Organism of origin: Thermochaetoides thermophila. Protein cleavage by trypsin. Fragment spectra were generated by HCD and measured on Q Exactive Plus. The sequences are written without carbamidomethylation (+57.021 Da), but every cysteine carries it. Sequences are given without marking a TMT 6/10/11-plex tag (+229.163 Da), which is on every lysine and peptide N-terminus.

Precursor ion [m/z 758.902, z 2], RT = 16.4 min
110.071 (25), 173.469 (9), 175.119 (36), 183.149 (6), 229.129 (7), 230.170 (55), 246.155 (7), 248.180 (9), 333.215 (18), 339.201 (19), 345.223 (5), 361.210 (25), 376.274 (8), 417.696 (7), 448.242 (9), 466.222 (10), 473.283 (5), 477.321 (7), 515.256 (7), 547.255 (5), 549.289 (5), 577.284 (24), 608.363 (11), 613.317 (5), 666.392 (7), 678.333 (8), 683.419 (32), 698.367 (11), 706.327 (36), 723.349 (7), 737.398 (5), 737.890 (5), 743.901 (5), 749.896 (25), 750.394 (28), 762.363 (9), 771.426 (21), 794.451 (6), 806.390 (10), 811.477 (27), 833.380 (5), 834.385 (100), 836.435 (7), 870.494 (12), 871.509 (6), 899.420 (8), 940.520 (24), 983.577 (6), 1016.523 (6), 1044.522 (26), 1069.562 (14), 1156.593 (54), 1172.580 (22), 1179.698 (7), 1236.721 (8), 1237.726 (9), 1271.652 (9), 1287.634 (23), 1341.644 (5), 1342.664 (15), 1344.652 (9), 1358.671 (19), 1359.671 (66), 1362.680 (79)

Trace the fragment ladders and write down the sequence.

In neutral form, the 2+ precursor at m/z 758.902 has a mass of 1515.789 Da.

Series: y; read from: C-terminus; start: water plus a proton (19.018):
y1 175.119: +156.101 = R
y2 246.155: +71.036 = A
y3 345.223: +99.068 = V
y4 473.283: +128.060 = Q
y6 683.419: +210.136 = perhaps L/I + P (order unknown)
y7 811.477: +128.058 = Q
y8 940.520: +129.043 = E
y9 1069.562: +129.042 = E
y10 1156.593: +87.031 = S
Gap between the last y ion and the whole peptide (MH+): 360.20 = M with the terminal +229.16

Series: b; read from: N-terminus; start: a proton (1.007):
b1 361.210: +360.203 = M with the terminal +229.16
b2 448.242: +87.032 = S
b3 577.284: +129.042 = E
b4 706.327: +129.043 = E
b5 834.385: +128.058 = Q
b7 1044.522: +210.137 = perhaps L/I + P (order unknown)
b8 1172.580: +128.058 = Q
b9 1271.652: +99.072 = V
From the last b ion to the whole peptide (MH+, less water): 227.13 = perhaps A + R, or L/I + N, or Q + V (order unknown)

Putting the steps together: MSEEQ{210.137}QVAR. This is not a full sequence.

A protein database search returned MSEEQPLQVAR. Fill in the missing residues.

210.137: PL, 210.137 by calculation
Peptide mass: 1515.792 Da (calculated).

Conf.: high
Peak labels:
834.385  b5
230.170  cleaved tag
1156.593  y10
706.327  b4
175.119  y1
683.419  y6
750.394  p-NH3²⁺
811.477  y7
1044.522  b7
361.210  b1
749.896  p-H2O²⁺
940.520  y8
577.284  b3
1172.580  b8
339.201  int QPL
333.215  a1
1069.562  y9
806.390  a5
448.242  b2
1271.652  b9
678.333  a4
229.129  y2-NH3
246.155  y2
666.392  y6-NH3
1016.523  a7
794.451  y7-NH3
549.289  a3
345.223  y3
473.283  y4
Further peaks fit a co-eluting peptide: EAM[Oxidation]GGAHHGPVLVYMTK [z=3] - y1 376.274, y2 477.321, y3 608.363, b6 762.363, y4 771.426, y5 870.494, b7 899.420, y6 983.577, y8 1179.698, y9 1236.721